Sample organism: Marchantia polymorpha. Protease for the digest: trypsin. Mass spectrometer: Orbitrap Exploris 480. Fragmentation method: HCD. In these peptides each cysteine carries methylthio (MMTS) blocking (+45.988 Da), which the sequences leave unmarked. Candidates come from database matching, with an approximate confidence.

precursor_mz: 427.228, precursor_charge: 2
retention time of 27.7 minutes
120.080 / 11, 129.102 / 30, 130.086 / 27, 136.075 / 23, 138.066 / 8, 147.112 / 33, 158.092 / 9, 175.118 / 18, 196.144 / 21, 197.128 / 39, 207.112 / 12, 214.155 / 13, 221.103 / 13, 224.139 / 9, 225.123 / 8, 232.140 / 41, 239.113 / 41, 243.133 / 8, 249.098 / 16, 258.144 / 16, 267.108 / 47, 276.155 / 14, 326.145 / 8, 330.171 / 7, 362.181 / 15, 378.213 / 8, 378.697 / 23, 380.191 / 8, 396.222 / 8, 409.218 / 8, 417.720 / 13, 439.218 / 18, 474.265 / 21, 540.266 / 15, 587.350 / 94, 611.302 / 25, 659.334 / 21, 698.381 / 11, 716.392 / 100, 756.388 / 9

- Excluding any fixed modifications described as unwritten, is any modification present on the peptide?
  No.

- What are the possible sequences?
  1. HELLEGR, near certain

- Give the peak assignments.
  158.092 = y1-NH3+, 175.118 = y1+, 225.123 = EL-H2O internal, 232.140 = y2+, 239.113 = a2+, 243.133 = EL internal, 249.098 = b2-H2O+, 267.108 = b2+, 362.181 = b3-H2O+, 380.191 = b3+, 474.265 = y4+, 587.350 = y5+, 698.381 = y6-H2O+, 716.392 = y6+

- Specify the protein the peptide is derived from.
  Uncharacterized protein (Mp_1g12600, A0AAF6APF4), residues 780 to 786 (shared; other genes: 2).

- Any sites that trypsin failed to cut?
  Missed sites: 0.

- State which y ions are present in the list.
  y1, y2, y4, y5 and y6.